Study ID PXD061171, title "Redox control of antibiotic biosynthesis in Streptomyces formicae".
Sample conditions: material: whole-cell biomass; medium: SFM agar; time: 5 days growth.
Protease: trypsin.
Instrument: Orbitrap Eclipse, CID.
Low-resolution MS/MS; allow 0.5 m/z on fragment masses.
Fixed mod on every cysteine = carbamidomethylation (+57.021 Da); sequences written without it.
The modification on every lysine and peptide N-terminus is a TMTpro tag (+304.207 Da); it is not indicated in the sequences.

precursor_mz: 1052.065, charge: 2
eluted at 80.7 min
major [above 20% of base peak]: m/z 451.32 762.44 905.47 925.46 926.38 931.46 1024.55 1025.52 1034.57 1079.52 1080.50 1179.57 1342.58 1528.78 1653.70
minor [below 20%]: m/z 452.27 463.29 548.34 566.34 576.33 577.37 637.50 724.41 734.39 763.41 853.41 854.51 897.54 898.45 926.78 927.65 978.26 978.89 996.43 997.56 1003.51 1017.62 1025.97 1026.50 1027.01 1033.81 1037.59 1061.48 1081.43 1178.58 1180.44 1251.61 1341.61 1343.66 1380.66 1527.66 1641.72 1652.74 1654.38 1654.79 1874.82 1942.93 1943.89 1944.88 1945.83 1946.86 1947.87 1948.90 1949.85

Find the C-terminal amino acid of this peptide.
The residue is lysine (K).

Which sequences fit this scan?
GTLWYVPEESADK, probability 0.99

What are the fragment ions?
1079.52 → y7
1024.55 → b6
925.46 → b5
762.44 → b4
451.32 → y1
1178.58 → y8
576.33 → b3
1341.61 → y9
1527.66 → y10
463.29 → b2
724.41 → y4
853.41 → y5
452.27 → y1 isotope
734.39 → a4
1652.74 → b12
577.37 → b3 isotope
566.34 → y2
637.50 → y3
1061.48 → y7-H2O
897.54 → a5

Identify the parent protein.
Desferrioxamine E transporter (KY5_2920, A0A291Q8Q3), residues 149 to 161.

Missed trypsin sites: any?
None were missed.